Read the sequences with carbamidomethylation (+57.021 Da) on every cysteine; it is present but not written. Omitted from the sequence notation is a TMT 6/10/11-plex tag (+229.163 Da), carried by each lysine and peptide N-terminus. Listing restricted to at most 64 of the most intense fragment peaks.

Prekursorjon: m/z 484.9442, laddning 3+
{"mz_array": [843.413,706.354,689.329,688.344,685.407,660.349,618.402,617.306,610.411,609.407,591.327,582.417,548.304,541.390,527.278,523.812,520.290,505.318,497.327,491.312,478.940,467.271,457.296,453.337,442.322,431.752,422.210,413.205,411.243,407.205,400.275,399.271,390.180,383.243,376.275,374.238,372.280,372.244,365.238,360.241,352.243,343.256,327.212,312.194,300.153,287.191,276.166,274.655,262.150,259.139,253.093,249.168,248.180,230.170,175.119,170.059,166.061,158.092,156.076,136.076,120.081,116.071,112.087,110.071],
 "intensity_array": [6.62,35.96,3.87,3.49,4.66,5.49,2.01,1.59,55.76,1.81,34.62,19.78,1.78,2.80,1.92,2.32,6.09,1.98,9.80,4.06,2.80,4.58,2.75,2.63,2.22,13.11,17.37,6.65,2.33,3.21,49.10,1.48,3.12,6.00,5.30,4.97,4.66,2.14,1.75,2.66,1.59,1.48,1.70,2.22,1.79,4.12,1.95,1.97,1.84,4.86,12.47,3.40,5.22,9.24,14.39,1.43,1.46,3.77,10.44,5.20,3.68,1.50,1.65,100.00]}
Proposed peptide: GLPLHN[Deamidated]ALMTR
Confidence in the match: 0.99
Modified residues: deamidation on N6 | Elemental formula: C61[13C]4H110N17[15N]O17S | Theoretical neutral mass: 1451.8122 Da | Share of listed intensity explained: 82% | Bonds covered: 10 of 10 | Neutral mass: 1451.811 Da
Peak annotations:
mz,ion
110.071,immonium H
112.087,immonium R-NH3
158.092,y1-NH3
175.119,y1
230.170,cleaved tag
253.093,internal HN[Deamidated]
259.139,y2-NH3
276.166,y2
287.191,b1
300.153,internal N[Deamidated]AL
372.280,a2
374.238,b5++
390.180,y3-NH3
400.275,b2
407.205,y3
413.205,y7-H2O++
422.210,y7++
431.752,b6++
467.271,b7++
478.940,p-H2O+++
497.327,b3
520.290,y4
523.812,b8++
527.278,y9++
582.417,a4
591.327,y5
610.411,b4
688.344,y6-H2O
689.329,y6-NH3
706.354,y6
843.413,y7

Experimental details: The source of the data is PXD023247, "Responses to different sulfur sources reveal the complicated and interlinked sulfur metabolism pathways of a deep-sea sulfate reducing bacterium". The sample under study is from Oceanidesulfovibrio marinus. Sample details: run type: fraction series; strain: CS1; material: cells. Protein digestion was performed with trypsin. Spectra were acquired by HCD fragmentation; the instrument was Q Exactive Plus.